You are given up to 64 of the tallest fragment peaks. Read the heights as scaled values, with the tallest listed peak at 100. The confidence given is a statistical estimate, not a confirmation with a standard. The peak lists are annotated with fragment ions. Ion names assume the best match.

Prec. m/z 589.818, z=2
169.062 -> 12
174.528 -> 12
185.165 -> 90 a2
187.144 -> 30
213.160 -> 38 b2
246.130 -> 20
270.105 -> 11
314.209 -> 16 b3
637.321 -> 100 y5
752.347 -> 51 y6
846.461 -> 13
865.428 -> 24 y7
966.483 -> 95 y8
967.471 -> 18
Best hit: VLTIDPTEYK (prob. 90%)
Modified residues: none
Formula: C54H87N11O18
Matched intensity: 78%
Backbone bonds with an ion: 4 of 9
Source protein: Coatomer subunit alpha (BV898_08380, A0A1W0WQG3)

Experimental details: Species listed for the study: Ramazzottius varieornatus and Hypsibius exemplaris. Conditions of this sample: material: storage cells; treatment: starved 48 h. Proteins were digested with trypsin. Fragment spectra were generated by HCD and measured on Orbitrap Exploris 480.